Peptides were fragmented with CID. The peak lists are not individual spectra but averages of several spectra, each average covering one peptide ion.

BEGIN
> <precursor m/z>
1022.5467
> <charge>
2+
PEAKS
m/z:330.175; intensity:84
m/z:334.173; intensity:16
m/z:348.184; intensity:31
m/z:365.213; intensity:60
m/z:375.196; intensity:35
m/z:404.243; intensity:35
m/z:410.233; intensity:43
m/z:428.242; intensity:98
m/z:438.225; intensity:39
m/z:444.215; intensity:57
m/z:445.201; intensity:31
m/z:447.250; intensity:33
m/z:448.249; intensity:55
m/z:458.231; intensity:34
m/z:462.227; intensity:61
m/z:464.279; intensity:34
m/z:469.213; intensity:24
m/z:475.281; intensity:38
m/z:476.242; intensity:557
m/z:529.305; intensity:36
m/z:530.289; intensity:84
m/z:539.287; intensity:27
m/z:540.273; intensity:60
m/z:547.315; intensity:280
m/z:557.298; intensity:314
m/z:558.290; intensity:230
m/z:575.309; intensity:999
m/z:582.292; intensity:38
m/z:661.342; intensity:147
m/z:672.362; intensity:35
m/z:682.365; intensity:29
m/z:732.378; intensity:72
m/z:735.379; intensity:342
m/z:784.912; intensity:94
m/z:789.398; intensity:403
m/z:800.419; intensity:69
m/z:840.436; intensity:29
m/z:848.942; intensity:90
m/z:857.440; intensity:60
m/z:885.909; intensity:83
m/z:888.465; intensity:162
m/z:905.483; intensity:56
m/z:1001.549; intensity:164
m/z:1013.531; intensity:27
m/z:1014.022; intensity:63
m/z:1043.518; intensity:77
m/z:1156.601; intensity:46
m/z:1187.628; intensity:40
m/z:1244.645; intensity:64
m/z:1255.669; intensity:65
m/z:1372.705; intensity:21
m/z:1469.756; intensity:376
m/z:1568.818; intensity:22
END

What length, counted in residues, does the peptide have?
It has 20 residues.

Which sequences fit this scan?
FSIQVPQGWLVGAGEASGIK
Confidence: very strong, 99%

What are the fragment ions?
[(404.243, "y4"), (475.281, "y5"), (661.342, "y7"), (732.378, "y8"), (789.398, "y9"), (888.465, "y10"), (1001.549, "y11"), (1187.628, "y12"), (1244.645, "y13"), (1372.705, "y14"), (1469.756, "y15"), (735.379, "y15^2"), (1568.818, "y16"), (784.912, "y16^2"), (848.942, "y17^2"), (905.483, "y18^2"), (348.184, "b3"), (476.242, "b4"), (575.309, "b5"), (672.362, "b6"), (800.419, "b7"), (857.440, "b8"), (1043.518, "b9"), (1156.601, "b10"), (1255.669, "b11"), (330.175, "b3-18"), (458.231, "b4-18"), (557.298, "b5-18"), (448.249, "a4"), (547.315, "a5"), (1013.531, "precursor-18^2"), (1014.022, "precursor-17^2"), (428.242, "internal SIQV"), (469.213, "internal PQGW"), (582.292, "internal PQGWL")]

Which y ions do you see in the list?
y4, y5, y7, y8, y9, y10, y11, y12, y13, y14, y15, y16, y17 and y18.

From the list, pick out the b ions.
b3, b4, b5, b6, b7, b8, b9, b10 and b11.